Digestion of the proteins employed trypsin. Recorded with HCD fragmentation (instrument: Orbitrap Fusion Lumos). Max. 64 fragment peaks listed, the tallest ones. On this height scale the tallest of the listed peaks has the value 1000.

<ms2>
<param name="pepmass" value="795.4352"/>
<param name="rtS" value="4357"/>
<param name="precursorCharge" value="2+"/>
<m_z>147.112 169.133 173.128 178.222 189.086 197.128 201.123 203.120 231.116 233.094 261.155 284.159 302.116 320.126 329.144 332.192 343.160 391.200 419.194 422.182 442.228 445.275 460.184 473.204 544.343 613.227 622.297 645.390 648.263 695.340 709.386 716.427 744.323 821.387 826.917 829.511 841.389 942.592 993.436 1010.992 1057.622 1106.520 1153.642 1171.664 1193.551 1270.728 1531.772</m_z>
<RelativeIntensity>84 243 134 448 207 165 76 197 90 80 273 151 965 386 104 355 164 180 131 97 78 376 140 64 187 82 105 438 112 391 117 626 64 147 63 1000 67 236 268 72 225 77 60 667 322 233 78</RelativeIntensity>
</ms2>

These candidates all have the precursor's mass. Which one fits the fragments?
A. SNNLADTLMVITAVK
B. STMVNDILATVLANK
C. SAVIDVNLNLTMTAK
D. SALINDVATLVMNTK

Pick B, STMVNDILATVLANK. Count of matched b and y ions: 1 for A, 16 for B, 1 for C and 1 for D.

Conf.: 99%
Marked peaks:
y1	147.112
int(TV-CO)	173.128
b2	189.086
int(TV)	201.123
int(MV-CO)	203.120
int(MV)	231.116
int(TM)	233.094
y2	261.155
b3-H2O	302.116
b3	320.126
int(VND)	329.144
y3	332.192
int(NDI)	343.160
a4	391.200
b4	419.194
int(VNDI)	442.228
y4	445.275
int(MVND)	460.184
y5	544.343
y6	645.390
b6	648.263
y7	716.427
b7-NH3	744.323
y8	829.511
y9	942.592
y10	1057.622
y11-H2O	1153.642
y11	1171.664
y12	1270.728